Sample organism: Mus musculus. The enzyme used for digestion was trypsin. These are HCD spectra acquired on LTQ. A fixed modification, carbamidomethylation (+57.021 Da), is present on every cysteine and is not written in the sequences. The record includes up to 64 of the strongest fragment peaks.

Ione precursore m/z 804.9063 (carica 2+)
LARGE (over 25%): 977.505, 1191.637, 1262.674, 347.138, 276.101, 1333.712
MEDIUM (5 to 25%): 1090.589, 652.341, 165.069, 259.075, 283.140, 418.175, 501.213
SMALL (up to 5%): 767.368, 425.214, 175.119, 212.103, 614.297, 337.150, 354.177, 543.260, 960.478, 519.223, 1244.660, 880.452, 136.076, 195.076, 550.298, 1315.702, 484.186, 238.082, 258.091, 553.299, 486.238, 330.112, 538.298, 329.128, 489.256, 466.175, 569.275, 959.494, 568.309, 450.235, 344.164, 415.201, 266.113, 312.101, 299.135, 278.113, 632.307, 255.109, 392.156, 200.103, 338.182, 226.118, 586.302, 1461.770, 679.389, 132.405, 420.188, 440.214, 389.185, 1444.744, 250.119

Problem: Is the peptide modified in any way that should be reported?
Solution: Yes, report oxidation on M1.

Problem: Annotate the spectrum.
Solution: 175.119 (y1), 338.182 (y2), 425.214 (y3), 538.298 (y4), 652.341 (y5), 767.368 (y6), 880.452 (y7), 977.505 (y8), 489.256 (y8(2+)), 1090.589 (y9), 1191.637 (y10), 1262.674 (y11), 1333.712 (y12), 1461.770 (y13), 276.101 (b2), 347.138 (b3), 418.175 (b4), 519.223 (b5), 632.307 (b6), 959.494 (y8-18), 960.478 (y8-17), 1244.660 (y11-18), 1315.702 (y12-18), 1444.744 (y13-17), 212.103 (b2-64), 258.091 (b2-18), 259.075 (b2-17), 283.140 (b3-64), 329.128 (b3-18), 330.112 (b3-17), 354.177 (b4-64), 501.213 (b5-18), 568.309 (b6-64), 614.297 (b6-18), 200.103 (internal QA), 440.214 (internal PLDN), 553.299 (internal PLDNI), 136.076 (imm(Y))

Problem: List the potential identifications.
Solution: M(ox)QAATLPLDNISYR (99%)

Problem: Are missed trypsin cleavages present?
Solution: No site was missed.

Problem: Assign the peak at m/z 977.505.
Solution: For m/z 977.505, the assignment is y8: the last 8 residues (PLDNISYR), charge 1+.

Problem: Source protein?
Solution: Inward rectifier potassium channel 4 (Kcnj4, P52189), residues 427 to 440; number of other genes with the same peptide: 1.